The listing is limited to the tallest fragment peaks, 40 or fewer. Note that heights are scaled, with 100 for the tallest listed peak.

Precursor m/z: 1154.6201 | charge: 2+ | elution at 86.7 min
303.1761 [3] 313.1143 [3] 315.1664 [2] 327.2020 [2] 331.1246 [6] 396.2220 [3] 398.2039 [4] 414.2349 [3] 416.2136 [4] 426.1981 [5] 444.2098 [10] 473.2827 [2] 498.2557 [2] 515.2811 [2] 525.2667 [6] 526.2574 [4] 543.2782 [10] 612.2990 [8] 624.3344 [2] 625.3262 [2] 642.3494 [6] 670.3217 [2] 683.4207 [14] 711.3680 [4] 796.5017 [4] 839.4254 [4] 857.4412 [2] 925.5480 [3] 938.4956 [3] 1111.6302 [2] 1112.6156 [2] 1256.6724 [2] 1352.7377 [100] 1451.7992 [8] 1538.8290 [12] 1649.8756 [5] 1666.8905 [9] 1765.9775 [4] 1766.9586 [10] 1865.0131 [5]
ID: ESNIVVQSVPGSWELPIAVQR, almost certain, 99%
PTMs: none
Precursor error: +1.5 ppm
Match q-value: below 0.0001
From protein: 6,7-dimethyl-8-ribityllumazine synthase (SMACR_04237, A0A8S8ZM58)
Measured neutral mass: 2307.226 Da
Order taken from the database: E1-N3, P10-S12, P16-I17, A18-V19, Q20-R21
Ion assignments:
303.1761 [3] [y2] 313.1143 [3] [b3-H2O] 315.1664 [2] [internal SNI] 327.2020 [2] [internal NIV] 331.1246 [6] [b3] 396.2220 [3] [?] 398.2039 [4] [?] 414.2349 [3] [internal SNIV] 416.2136 [4] [a4] 426.1981 [5] [b4-H2O] 444.2098 [10] [b4] 473.2827 [2] [y4] 498.2557 [2] [?] 515.2811 [2] [a5] 525.2667 [6] [b5-H2O] 526.2574 [4] [b5-NH3] 543.2782 [10] [b5] 612.2990 [8] [?] 624.3344 [2] [b6-H2O] 625.3262 [2] [b6-NH3] 642.3494 [6] [b6] 670.3217 [2] [internal PGSWEL] 683.4207 [14] [y6] 711.3680 [4] [?] 796.5017 [4] [y7] 839.4254 [4] [b8-H2O] 857.4412 [2] [b8] 925.5480 [3] [y8] 938.4956 [3] [b9-H2O] 1111.6302 [2] [y9] 1112.6156 [2] [?] 1256.6724 [2] [?] 1352.7377 [100] [y12] 1451.7992 [8] [y13] 1538.8290 [12] [y14] 1649.8756 [5] [y15-NH3] 1666.8905 [9] [y15] 1765.9775 [4] [y16] 1766.9586 [10] [?] 1865.0131 [5] [y17]

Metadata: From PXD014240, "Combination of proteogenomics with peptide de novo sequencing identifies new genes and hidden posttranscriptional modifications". Sample source (organism): Sordaria macrospora. Proteolysis was carried out with trypsin.